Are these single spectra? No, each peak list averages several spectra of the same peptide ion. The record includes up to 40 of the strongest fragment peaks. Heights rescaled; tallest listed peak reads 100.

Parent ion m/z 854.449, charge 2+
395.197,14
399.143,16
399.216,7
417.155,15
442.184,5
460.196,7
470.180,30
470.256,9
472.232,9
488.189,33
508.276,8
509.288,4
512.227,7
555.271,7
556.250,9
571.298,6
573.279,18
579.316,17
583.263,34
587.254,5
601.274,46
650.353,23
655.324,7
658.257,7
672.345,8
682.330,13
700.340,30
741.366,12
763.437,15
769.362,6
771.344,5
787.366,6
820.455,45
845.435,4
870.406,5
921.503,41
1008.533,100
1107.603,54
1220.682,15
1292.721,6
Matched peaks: 395.20 (y3), 399.14 (b4-H2O), 399.22 (DALV internal), 417.16 (b4), 460.20 (a5), 470.18 (b5-H2O), 488.19 (b5), 508.28 (y4), 509.29 (y4 iso1), 573.28 (a6), 579.32 (y5), 583.26 (b6-H2O), 601.27 (b6), 650.35 (y6), 672.35 (a7), 682.33 (b7-H2O), 700.34 (b7), 763.44 (y7), 769.36 (b8-H2O), 787.37 (b8), 820.46 (y8), 845.44 (prec-H2O++), 870.41 (b9-H2O), 921.50 (y9), 1008.53 (y10), 1107.60 (y11), 1220.68 (y12)
Best candidate: ETADALVSTGLAALGYR
How sure: 99%
Other possibilities: nothing close
Mods: none
Molecular formula: C74H122N20O26
Order not shown by the fragments: E1-D4, G15-R17

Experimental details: Organism(s): Zea mays. Precursors were fragmented using CID.